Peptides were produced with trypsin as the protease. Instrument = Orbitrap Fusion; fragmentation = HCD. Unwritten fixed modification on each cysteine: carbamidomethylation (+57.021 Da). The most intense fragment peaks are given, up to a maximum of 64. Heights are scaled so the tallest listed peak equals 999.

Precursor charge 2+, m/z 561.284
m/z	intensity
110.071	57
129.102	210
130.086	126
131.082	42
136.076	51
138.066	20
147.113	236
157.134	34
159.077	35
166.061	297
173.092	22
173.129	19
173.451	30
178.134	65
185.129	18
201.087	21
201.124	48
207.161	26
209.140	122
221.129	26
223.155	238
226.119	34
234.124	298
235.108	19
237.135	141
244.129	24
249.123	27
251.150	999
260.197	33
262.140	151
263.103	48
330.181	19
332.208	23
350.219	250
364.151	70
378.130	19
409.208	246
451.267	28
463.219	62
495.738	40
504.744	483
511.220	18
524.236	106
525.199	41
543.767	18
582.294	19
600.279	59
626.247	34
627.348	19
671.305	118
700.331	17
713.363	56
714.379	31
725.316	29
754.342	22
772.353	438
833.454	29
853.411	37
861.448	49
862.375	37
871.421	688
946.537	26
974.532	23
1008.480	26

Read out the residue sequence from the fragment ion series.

The uncharged mass of the precursor at m/z 561.284 (2+) is 1120.553 Da.

Take water plus a proton (19.018) as the start and read the y series from the C-terminus:
y1 147.113: +128.095 = K
y2 262.140: +115.027 = D
y3 409.208: +147.068 = F
y4 524.236: +115.028 = D
y5 671.305: +147.069 = F
y6 772.353: +101.048 = T
y7 871.421: +99.068 = V
y8 1008.480: +137.059 = H
Subtracting the last y ion from MH+: 113.08 = L/I

Stepping through the b ions from the N-terminus, beginning from a proton (1.007):
b2 251.150: +250.143 = a gap that could be H + L/I
b3 350.219: +99.069 = V
b4 451.267: +101.048 = T
b6 713.363: +262.096 = a gap that could be D + F, or M + M
From the last b ion to the whole peptide (MH+, less water): 390.19 = an unread stretch

Peptide match LHVTFDFDK; calc. mass 1120.555 Da. Caveat: nothing in these steps tells L from I.

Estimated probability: 0.99
Marked peaks:
- 110.071: imm H
- 129.102: y1-H2O
- 130.086: y1-NH3
- 147.113: y1
- 173.129: internal VT-CO
- 201.124: internal VT
- 209.140: internal HV-CO
- 221.129: internal TF-CO
- 223.155: a2
- 235.108: internal FD-CO
- 237.135: internal HV
- 244.129: y2-H2O
- 249.123: internal TF
- 251.150: b2
- 262.140: y2
- 263.103: internal FD
- 332.208: b3-H2O
- 350.219: b3
- 364.151: internal TFD
- 378.130: internal DFD
- 409.208: y3
- 451.267: b4
- 463.219: internal VTFD
- 495.738: y8-H2O++
- 504.744: y8++
- 511.220: internal TFDF
- 524.236: y4
- 525.199: internal FDFD
- 671.305: y5
- 713.363: b6
- 754.342: y6-H2O
- 772.353: y6
- 853.411: y7-H2O
- 871.421: y7
- 1008.480: y8